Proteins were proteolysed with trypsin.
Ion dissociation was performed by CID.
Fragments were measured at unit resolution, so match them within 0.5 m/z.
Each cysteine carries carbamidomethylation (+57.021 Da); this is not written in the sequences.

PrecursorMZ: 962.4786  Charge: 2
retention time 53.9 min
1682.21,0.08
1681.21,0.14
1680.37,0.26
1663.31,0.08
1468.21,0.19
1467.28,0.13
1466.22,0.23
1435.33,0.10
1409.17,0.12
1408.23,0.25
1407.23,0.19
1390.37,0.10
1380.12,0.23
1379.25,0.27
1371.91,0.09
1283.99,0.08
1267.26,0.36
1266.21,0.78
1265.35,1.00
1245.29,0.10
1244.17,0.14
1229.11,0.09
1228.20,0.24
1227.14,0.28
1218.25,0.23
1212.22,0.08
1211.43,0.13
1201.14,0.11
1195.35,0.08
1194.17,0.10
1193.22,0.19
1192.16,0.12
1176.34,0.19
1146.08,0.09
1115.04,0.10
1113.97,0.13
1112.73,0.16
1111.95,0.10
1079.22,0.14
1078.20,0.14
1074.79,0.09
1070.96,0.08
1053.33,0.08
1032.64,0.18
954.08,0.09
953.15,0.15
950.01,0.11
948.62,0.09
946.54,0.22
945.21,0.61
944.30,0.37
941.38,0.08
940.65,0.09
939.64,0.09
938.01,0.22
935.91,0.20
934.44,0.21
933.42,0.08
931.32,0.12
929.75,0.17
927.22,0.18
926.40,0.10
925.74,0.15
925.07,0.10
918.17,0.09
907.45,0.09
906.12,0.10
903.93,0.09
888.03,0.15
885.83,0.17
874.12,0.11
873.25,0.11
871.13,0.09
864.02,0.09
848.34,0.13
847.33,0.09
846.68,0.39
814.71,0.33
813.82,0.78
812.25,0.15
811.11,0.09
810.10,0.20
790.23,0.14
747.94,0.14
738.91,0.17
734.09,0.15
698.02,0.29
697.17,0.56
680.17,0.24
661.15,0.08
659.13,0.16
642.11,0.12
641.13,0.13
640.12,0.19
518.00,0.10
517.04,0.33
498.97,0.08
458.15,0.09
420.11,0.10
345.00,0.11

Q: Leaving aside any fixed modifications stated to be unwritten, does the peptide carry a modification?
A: Nope.

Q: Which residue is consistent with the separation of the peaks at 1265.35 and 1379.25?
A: The peaks are 113.90 apart, matching asparagine (N) with residue mass 114.04.

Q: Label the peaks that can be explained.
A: 640.12 is y6 | 697.17 is y7 +G | 810.10 is y8 +I | 925.07 is y9 +D | 1053.33 is y10 +Q | 1265.35 is y12 +PD | 1379.25 is y13 +N | 1466.22 is y14 +S | 790.23 is y15++ +I | 846.68 is y16++ +I | 345.00 is b3 +ACI | 659.13 is b6 +ISN | 871.13 is b8 +PD | 1227.14 is b11 +QDI | 1680.37 is b16 | 738.91 is b7-NH3 | 1663.31 is b16-NH3 | 517.04 is a5 | 953.15 is precursor-H2O++ | 698.02 is y7 M+1 | 811.11 is y8 M+1 | 1228.20 is b11 M+1 | 1266.21 is y12 M+1 | 1380.12 is y13 M+1 | 1467.28 is y14 M+1 | 1681.21 is b16 M+1

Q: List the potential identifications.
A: ACIISNPDQDIGPEGLPK (prob. 99%)